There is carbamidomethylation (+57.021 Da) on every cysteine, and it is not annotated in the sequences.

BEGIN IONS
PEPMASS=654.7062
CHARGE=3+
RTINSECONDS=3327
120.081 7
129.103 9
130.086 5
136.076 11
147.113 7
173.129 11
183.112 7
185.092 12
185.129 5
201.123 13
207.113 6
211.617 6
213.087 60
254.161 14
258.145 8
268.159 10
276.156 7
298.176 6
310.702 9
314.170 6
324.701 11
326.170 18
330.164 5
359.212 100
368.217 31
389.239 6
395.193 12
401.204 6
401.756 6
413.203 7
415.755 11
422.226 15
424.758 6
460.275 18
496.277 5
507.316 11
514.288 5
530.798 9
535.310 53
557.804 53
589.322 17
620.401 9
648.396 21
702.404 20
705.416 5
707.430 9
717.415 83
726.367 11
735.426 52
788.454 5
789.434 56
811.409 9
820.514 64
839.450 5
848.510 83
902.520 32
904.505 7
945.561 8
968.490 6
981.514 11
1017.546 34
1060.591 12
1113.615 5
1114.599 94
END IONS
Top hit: RHAGLLSLPDISLEALQ[+0.9840]K, probability 99%
Modifications: deamidation on Q17
Formula: C87H148N24O27
Monoisotopic mass: 1961.0946 Da
Precursor mass error: +1.1 ppm
Intensity explained: 89%
Protein: Interferon-inducible GTPase 5 (IRGC, Q6NXR0)
Protein positions: 241-258
Organism: Homo sapiens
Order not shown by the fragments: R1-G4
Fragment ions:
| m/z | ion |
|---|---|
| 147.11 | y1 |
| 276.16 | y2 |
| 389.24 | y3 |
| 460.28 | y4 |
| 589.32 | y5 |
| 702.40 | y6 |
| 789.43 | y7 |
| 902.52 | y8 |
| 1017.55 | y9 |
| 1114.60 | y10 |
| 557.80 | y10++ |
| 422.23 | b4 |
| 211.62 | b4++ |
| 535.31 | b5 |
| 268.16 | b5++ |
| 648.40 | b6 |
| 324.70 | b6++ |
| 735.43 | b7 |
| 368.22 | b7++ |
| 848.51 | b8 |
| 424.76 | b8++ |
| 945.56 | b9 |
| 1060.59 | b10 |
| 530.80 | b10++ |
| 129.10 | y1-H2O |
| 130.09 | y1-NH3 |
| 258.15 | y2-H2O |
| 717.42 | b7-H2O |
| 359.21 | b7-H2O++ |
| 415.76 | b8-H2O++ |
| 507.32 | a5 |
| 620.40 | a6 |
| 707.43 | a7 |
| 820.51 | a8 |
| 173.13 | int. LS-CO |
| 183.11 | int. LS-H2O |
| 185.09 | int. PD-CO |
| 185.13 | int. AL |
| 201.12 | int. LS |
| 213.09 | int. PD |
| 298.18 | int. SLP |
| 314.17 | int. LEA |
| 326.17 | int. LPD |
| 330.16 | int. SLE |
| 401.20 | int. SLEA |
| 413.20 | int. SLPD |

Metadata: Organism: Homo sapiens. The protein sample was treated with trypsin for digestion. MS/MS fragmentation: HCD.